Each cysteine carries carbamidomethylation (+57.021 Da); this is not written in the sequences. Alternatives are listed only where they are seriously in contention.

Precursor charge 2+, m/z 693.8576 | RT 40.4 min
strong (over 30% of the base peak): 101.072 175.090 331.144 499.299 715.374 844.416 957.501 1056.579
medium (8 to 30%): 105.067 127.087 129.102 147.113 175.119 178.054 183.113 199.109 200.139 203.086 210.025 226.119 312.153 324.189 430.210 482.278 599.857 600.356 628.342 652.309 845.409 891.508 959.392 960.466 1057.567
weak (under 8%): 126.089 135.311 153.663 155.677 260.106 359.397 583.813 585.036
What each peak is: y1 +R (175.119), y4 +PQV (499.299), y5 +E (628.342), y6 +S (715.374), y7 +E (844.416), y8 +L (957.501), y9 +V (1056.579), b2 +AM (203.086), b3 +Q (331.144), b4 +V (430.210), y4-NH3 (482.278), y10-H2O(2+) (583.813), a2 (175.090), internal PQ (226.119), internal MQ (260.106), immonium Q (101.072)
Top hit: AMQVLESEPQVR
Confidence: 99%
PTMs: none
Error: +2.4 ppm
Share of listed intensity explained: 67%
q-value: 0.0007
Measured neutral mass: 1385.701 Da
Specificity: one end was not made by the enzyme
Order taken from the database: A1-M2, P9-V11

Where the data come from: Proteolytic enzyme: trypsin. Acquisition: HCD on Q Exactive.